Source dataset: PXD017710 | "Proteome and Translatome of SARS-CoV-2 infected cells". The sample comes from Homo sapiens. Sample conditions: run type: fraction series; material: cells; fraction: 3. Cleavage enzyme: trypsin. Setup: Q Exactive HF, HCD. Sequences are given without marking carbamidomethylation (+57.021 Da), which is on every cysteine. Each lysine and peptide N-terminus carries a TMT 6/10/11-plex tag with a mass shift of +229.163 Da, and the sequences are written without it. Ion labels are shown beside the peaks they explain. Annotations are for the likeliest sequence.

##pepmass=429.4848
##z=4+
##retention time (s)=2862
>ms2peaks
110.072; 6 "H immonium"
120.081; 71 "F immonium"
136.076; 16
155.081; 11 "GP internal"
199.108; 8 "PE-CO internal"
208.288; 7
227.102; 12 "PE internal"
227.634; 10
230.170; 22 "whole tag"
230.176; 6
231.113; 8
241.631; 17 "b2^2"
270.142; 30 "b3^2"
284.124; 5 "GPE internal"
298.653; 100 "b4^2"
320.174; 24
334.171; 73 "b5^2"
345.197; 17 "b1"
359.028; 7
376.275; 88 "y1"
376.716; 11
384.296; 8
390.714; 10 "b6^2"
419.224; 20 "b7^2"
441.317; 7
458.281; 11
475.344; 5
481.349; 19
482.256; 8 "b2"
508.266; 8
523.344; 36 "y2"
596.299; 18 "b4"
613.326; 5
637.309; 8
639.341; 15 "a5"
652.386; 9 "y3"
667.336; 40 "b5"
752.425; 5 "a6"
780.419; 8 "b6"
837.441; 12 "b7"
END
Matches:
  DHGGALGPEEFK: 0.99
Formula: C71[13C]8H121N17[15N]2O23
Calculated monoisotopic mass: 1713.9092 Da
Mass error: +0.5 ppm
Share of listed intensity explained: 80%
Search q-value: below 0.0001
Species: Homo sapiens
Neutral mass: 1713.910 Da
Residues the ladder does not order: P8-E9